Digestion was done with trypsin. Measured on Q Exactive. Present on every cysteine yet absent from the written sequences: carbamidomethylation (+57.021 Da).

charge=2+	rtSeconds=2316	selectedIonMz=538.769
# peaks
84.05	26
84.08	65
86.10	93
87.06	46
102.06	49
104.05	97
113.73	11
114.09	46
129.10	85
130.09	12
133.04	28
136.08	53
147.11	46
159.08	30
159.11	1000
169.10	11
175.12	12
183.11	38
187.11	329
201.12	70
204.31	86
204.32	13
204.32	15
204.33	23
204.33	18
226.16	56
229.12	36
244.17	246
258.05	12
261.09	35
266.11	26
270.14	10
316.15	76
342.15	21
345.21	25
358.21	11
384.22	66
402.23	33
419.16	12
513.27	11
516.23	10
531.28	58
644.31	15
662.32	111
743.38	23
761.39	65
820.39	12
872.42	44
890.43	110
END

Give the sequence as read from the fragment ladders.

Neutral precursor mass: 1075.523 Da, from m/z 538.769 at charge 2+.

y series, read from the C-terminus, starting from water plus a proton (19.018):
y1 147.11: +128.09 = K
y2 244.17: +97.06 = P
y3 345.21: +101.04 = T
y4 402.23: +57.02 = G
y5 531.28: +129.05 = E
y6 662.32: +131.04 = M
y7 761.39: +99.07 = V
y8 890.43: +129.04 = E
Step from the final y ion to the whole peptide (MH+): 186.10 = tentatively S + V, order unknown

b series (read from the N-terminus; start 1.007, a proton):
b2 187.11: +186.10 = tentatively S + V, order unknown
b3 316.15: +129.04 = E

From these steps alone: [186.10 Da]EVMEGTPK.

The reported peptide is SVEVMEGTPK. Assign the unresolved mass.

Gap 186.10 -> SV (186.100)
The peptide's calculated mass is 1075.522 Da.

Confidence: 0.99
Peak labels: 147.11 -> y1 +K, 244.17 -> y2 +P, 345.21 -> y3 +T, 402.23 -> y4 +G, 531.28 -> y5 +E, 662.32 -> y6 +M, 761.39 -> y7 +V, 890.43 -> y8 +E, 187.11 -> b2 +SV, 316.15 -> b3 +E, 129.10 -> y1-18, 130.09 -> y1-17, 226.16 -> y2-18, 384.22 -> y4-18, 513.27 -> y5-18, 644.31 -> y6-18, 743.38 -> y7-18, 872.42 -> y8-18, 169.10 -> b2-18, 159.11 -> a2, 159.08 -> int GT, 201.12 -> int VE-28, 229.12 -> int VE, 261.09 -> int ME, 419.16 -> int MEGT, 84.05 -> imm. E-18, 84.08 -> imm. K-17, 102.06 -> imm. E, 104.05 -> imm. M